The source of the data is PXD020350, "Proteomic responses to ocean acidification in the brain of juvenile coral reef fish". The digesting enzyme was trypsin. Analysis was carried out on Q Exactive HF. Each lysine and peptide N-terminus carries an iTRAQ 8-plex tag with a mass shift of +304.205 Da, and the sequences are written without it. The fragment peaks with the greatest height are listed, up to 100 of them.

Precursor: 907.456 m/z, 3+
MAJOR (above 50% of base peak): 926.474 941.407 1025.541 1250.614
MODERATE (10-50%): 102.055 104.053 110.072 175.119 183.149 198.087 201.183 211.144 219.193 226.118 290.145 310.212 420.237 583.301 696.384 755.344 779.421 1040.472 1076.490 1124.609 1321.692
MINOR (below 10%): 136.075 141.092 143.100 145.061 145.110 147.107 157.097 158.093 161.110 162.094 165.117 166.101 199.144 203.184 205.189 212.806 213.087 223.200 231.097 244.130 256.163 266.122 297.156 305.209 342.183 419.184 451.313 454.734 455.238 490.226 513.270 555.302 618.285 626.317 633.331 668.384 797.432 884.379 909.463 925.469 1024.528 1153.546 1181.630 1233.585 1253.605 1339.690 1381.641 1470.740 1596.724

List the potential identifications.
DYITEVVGSAMPLVGEHQAEDR
How sure: 99%

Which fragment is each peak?
| m/z | ion |
|---|---|
| 102.055 | imm E |
| 104.053 | imm M |
| 110.072 | imm H |
| 136.075 | imm Y |
| 145.061 | GS internal |
| 157.097 | VG internal |
| 158.093 | y1-NH3 |
| 175.119 | y1 |
| 183.149 | PL-CO internal |
| 199.144 | VV internal |
| 211.144 | PL internal |
| 213.087 | TE-H2O internal |
| 226.118 | VGS-H2O internal |
| 231.097 | TE internal |
| 244.130 | VGS internal |
| 256.163 | VVG internal |
| 266.122 | HQ internal |
| 290.145 | y2 |
| 305.209 | cleaved tag |
| 310.212 | PLV internal |
| 342.183 | MPL internal |
| 419.184 | y3 |
| 420.237 | b1 |
| 490.226 | y4 |
| 555.302 | a2 |
| 583.301 | b2 |
| 618.285 | y5 |
| 633.331 | PLVGEH internal |
| 668.384 | a3 |
| 696.384 | b3 |
| 755.344 | y6 |
| 779.421 | b4-H2O |
| 797.432 | b4 |
| 884.379 | y7 |
| 926.474 | b5 |
| 941.407 | y8 |
| 1025.541 | b6 |
| 1040.472 | y9 |
| 1124.609 | b7 |
| 1153.546 | y10 |
| 1181.630 | b8 |
| 1233.585 | y11-NH3 |
| 1250.614 | y11 |
| 1321.692 | b10-H2O |
| 1339.690 | b10 |
| 1381.641 | y12 |
| 1470.740 | b11 |
| 1596.724 | y15 |

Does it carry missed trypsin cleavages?
None were missed.

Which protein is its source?
Synapsin-1 (A0A3Q1EWT8), residues 370 to 391.